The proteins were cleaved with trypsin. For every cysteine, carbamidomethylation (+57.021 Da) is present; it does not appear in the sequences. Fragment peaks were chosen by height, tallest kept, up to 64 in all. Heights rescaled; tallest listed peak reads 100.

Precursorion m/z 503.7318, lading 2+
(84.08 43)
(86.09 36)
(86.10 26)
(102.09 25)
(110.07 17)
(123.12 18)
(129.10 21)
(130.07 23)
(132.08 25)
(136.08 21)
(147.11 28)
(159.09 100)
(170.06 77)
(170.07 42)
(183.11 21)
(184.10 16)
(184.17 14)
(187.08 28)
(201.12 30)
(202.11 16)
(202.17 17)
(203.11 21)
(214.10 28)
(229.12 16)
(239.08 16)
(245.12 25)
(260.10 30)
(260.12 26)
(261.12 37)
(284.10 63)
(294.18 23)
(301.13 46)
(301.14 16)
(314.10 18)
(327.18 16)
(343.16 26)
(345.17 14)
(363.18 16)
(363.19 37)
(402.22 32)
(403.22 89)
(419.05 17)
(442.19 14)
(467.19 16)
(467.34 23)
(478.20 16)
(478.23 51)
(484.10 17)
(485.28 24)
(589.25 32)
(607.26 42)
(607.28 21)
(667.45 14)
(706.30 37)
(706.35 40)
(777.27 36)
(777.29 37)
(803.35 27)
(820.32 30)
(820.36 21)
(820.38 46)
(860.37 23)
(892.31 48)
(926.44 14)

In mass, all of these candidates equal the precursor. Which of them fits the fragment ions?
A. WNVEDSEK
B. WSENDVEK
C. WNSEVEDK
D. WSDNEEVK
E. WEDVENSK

Choice A, WNVEDSEK.

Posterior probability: 0.99
Fragment annotation:
m/z 129.10: y1-H2O
m/z 147.11: y1
m/z 159.09: imm W
m/z 284.10: b2-NH3
m/z 301.13: b2
m/z 343.16: internal NVE
m/z 345.17: y3-H2O
m/z 363.19: y3
m/z 478.23: y4
m/z 589.25: y5-H2O
m/z 607.26: y5
m/z 706.35: y6
m/z 803.35: y7-NH3
m/z 820.36: y7
m/z 860.37: b7